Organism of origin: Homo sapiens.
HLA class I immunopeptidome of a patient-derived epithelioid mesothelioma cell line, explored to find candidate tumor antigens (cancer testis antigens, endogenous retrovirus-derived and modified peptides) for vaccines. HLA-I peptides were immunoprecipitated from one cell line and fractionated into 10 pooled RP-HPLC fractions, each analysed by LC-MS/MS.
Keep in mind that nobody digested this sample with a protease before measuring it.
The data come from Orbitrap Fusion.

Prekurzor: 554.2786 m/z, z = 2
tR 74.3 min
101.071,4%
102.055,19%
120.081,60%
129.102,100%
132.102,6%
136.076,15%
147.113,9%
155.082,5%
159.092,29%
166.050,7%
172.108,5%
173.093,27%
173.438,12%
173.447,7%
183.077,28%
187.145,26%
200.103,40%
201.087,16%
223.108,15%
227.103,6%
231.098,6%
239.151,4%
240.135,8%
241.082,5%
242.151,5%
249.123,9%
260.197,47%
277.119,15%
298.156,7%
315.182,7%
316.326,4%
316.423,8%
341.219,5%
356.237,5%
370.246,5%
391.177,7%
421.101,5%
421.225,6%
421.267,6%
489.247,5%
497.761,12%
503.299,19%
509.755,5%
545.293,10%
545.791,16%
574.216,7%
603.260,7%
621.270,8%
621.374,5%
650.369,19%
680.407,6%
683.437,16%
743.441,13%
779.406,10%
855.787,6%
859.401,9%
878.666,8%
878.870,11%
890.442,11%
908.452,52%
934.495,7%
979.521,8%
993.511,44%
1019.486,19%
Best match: AQEEFGWKL
Probability correct: 99%
Modifications: none; Calculated mass: 1106.5397 Da; Intensity explained: 41%; Source protein: Transmembrane 9 superfamily member 2 (TM9SF2, Q99805); Protein positions: 342-350; Taxon: Homo sapiens
Ion assignments:
101.071,4% [imm(Q)]
102.055,19% [imm(E)]
120.081,60% [imm(F)]
129.102,100% [unassigned]
132.102,6% [y1+]
136.076,15% [unassigned]
147.113,9% [unassigned]
155.082,5% [unassigned]
159.092,29% [imm(W)]
166.050,7% [unassigned]
172.108,5% [a2+]
173.093,27% [unassigned]
173.438,12% [unassigned]
173.447,7% [unassigned]
183.077,28% [b2-NH3+]
187.145,26% [unassigned]
200.103,40% [b2+]
201.087,16% [unassigned]
223.108,15% [unassigned]
227.103,6% [unassigned]
231.098,6% [unassigned]
239.151,4% [unassigned]
240.135,8% [unassigned]
241.082,5% [unassigned]
242.151,5% [unassigned]
249.123,9% [unassigned]
260.197,47% [y2+]
277.119,15% [unassigned]
298.156,7% [unassigned]
315.182,7% [unassigned]
316.326,4% [unassigned]
316.423,8% [unassigned]
341.219,5% [unassigned]
356.237,5% [unassigned]
370.246,5% [unassigned]
391.177,7% [FGW internal]
421.101,5% [unassigned]
421.225,6% [unassigned]
421.267,6% [unassigned]
489.247,5% [unassigned]
497.761,12% [unassigned]
503.299,19% [y4+]
509.755,5% [y8-H2O++]
545.293,10% [unassigned]
545.791,16% [unassigned]
574.216,7% [unassigned]
603.260,7% [unassigned]
621.270,8% [unassigned]
621.374,5% [unassigned]
650.369,19% [y5+]
680.407,6% [unassigned]
683.437,16% [unassigned]
743.441,13% [unassigned]
779.406,10% [y6+]
855.787,6% [unassigned]
859.401,9% [unassigned]
878.666,8% [unassigned]
878.870,11% [unassigned]
890.442,11% [y7-H2O+]
908.452,52% [y7+]
934.495,7% [unassigned]
979.521,8% [unassigned]
993.511,44% [unassigned]
1019.486,19% [y8-NH3+]